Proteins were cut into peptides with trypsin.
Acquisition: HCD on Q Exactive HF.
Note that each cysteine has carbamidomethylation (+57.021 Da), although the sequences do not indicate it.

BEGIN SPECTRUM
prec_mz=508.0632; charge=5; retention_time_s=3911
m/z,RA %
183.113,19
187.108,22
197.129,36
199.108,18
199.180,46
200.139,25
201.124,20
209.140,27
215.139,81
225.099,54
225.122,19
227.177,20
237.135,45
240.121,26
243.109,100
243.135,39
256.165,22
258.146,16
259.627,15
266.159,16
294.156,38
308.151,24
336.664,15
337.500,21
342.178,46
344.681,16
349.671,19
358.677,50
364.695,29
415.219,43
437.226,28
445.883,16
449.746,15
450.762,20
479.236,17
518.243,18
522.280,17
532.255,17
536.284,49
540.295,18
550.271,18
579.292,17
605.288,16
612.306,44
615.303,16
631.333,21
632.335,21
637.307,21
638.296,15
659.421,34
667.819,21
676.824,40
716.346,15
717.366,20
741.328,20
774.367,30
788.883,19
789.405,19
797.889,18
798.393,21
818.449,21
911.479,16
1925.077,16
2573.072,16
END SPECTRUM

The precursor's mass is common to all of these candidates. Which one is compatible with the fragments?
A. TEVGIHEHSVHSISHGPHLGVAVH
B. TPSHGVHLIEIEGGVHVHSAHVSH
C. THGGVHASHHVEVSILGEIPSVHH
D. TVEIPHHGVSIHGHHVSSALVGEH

Answer B: TPSHGVHLIEIEGGVHVHSAHVSH.

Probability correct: 99%
Fragment matches:
- internal-VS, 187.11
- b2, 199.11
- internal-LI-28, 199.18
- internal-VH-28, 209.14
- internal-IE-28, 215.14
- y2-18, 225.10
- internal-IE-18, 225.12
- internal-LI, 227.18
- internal-VH, 237.14
- y4^2+, 240.12
- y2, 243.11
- internal-IE, 243.14
- a3, 258.15
- internal-HGV, 294.16
- y9^3+, 337.50
- y3, 342.18
- b7-18^2+, 349.67
- b7^2+, 358.68
- b8^2+, 415.22
- y8^2+, 437.23
- y4, 479.24
- y15^3+, 532.26
- b10^2+, 536.28
- y5, 550.27
- b6, 579.29
- y12^2+, 612.31
- internal-PSHGVH, 615.30
- y6, 637.31
- y13-18^2+, 667.82
- y13^2+, 676.82
- b7, 716.35
- y7, 774.37
- y15-18^2+, 788.88
- y15^2+, 797.89
- y15^2+ isotope, 798.39